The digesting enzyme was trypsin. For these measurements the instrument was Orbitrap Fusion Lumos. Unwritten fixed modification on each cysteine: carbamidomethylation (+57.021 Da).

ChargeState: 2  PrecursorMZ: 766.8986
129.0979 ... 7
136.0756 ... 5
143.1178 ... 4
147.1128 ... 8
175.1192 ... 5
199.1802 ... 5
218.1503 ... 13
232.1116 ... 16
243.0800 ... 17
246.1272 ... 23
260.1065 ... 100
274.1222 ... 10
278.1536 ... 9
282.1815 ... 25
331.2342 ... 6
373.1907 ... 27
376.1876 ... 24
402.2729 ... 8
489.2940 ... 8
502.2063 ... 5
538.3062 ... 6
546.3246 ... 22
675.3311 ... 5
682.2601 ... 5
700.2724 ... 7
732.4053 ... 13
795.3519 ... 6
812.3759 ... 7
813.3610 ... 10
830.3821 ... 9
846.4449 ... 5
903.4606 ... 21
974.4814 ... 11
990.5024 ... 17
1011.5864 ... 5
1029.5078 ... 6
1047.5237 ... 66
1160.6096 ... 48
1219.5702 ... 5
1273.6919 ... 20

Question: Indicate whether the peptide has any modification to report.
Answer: None.

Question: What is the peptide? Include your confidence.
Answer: VCILGSGNWGSAIAK (confidence 0.99)

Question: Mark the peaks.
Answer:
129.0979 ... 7 unknown
136.0756 ... 5 unknown
143.1178 ... 4 unknown
147.1128 ... 8 y1
175.1192 ... 5 unknown
199.1802 ... 5 unknown
218.1503 ... 13 y2
232.1116 ... 16 a2
243.0800 ... 17 unknown
246.1272 ... 23 CI-CO internal
260.1065 ... 100 b2
274.1222 ... 10 CI internal
278.1536 ... 9 unknown
282.1815 ... 25 unknown
331.2342 ... 6 y3
373.1907 ... 27 b3
376.1876 ... 24 unknown
402.2729 ... 8 y4
489.2940 ... 8 unknown
502.2063 ... 5 unknown
538.3062 ... 6 unknown
546.3246 ... 22 y6
675.3311 ... 5 unknown
682.2601 ... 5 unknown
700.2724 ... 7 unknown
732.4053 ... 13 y7
795.3519 ... 6 unknown
812.3759 ... 7 unknown
813.3610 ... 10 unknown
830.3821 ... 9 unknown
846.4449 ... 5 y8
903.4606 ... 21 y9
974.4814 ... 11 unknown
990.5024 ... 17 y10
1011.5864 ... 5 unknown
1029.5078 ... 6 y11-H2O
1047.5237 ... 66 y11
1160.6096 ... 48 y12
1219.5702 ... 5 unknown
1273.6919 ... 20 y13

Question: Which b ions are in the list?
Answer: b2 and b3.

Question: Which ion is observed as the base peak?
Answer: m/z: 260.1065 | Ion: b2 | Description: the first 2 residues (VC), charge 1+